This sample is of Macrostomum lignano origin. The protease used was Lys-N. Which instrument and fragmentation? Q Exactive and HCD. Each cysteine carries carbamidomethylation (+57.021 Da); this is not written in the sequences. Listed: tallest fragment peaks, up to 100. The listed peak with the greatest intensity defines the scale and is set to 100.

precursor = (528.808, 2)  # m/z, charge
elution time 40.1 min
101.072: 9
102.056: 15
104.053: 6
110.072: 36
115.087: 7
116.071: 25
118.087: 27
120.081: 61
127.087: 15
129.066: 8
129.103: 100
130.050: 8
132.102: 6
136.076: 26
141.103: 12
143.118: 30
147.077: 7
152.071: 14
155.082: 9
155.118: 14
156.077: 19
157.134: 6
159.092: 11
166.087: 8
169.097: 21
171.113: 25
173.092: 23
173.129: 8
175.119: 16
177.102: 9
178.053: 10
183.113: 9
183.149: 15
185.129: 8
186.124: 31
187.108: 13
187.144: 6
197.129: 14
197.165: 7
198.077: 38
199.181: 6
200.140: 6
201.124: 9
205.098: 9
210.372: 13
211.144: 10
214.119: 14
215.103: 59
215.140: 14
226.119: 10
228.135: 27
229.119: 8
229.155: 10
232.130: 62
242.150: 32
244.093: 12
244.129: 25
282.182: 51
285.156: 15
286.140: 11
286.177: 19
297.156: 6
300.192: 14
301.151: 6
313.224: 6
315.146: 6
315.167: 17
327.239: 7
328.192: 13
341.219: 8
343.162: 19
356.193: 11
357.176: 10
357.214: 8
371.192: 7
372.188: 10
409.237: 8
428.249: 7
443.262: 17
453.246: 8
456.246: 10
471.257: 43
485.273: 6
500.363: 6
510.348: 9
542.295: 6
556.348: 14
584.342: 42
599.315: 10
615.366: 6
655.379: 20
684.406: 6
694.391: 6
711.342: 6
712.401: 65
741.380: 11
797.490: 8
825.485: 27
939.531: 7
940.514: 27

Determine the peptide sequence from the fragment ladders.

Converting the precursor at m/z 528.808 (2+) to neutral mass gives 1055.601 Da.

b fragments, read from the N-terminus, starting with one proton (1.007):
b2 244.129: +243.122 = perhaps D + K, or R + S (order unknown)
b3 315.167: +71.038 = A
b4 372.188: +57.021 = G
b5 471.257: +99.069 = V
b6 584.342: +113.085 = L/I
b7 655.379: +71.037 = A
b8 712.401: +57.022 = G
b9 825.485: +113.084 = L/I
b10 939.531: +114.046 = N
End of the b ladder to MH+ - H2O: 99.07 = V

These singly charged ions give only part of the sequence: [gap 243.122]AGVLAGLNV. Leu and Ile weigh the same, so both are written L.

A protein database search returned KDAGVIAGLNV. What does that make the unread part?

KD weighs 243.122, for the gap of 243.122.
The peptide's calculated mass is 1055.598 Da.

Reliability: high
Fragment assignments: 118.087: y1, 214.119: y2-18, 215.103: y2-17, 226.119: b2-18, 228.135: AGV internal, 232.130: y2, 242.150: IAG internal, 244.093: DAG internal, 244.129: b2, 285.156: GLN internal, 297.156: b3-18, 315.167: b3, 328.192: b7^2, 341.219: AGVI internal, 343.162: DAGV internal, 356.193: AGLN internal, 372.188: b4, 443.262: a5, 453.246: b5-18, 456.246: y5-17, 471.257: b5, 556.348: a6, 584.342: b6, 655.379: b7, 684.406: a8, 694.391: b8-18, 712.401: b8, 797.490: a9, 825.485: b9, 939.531: b10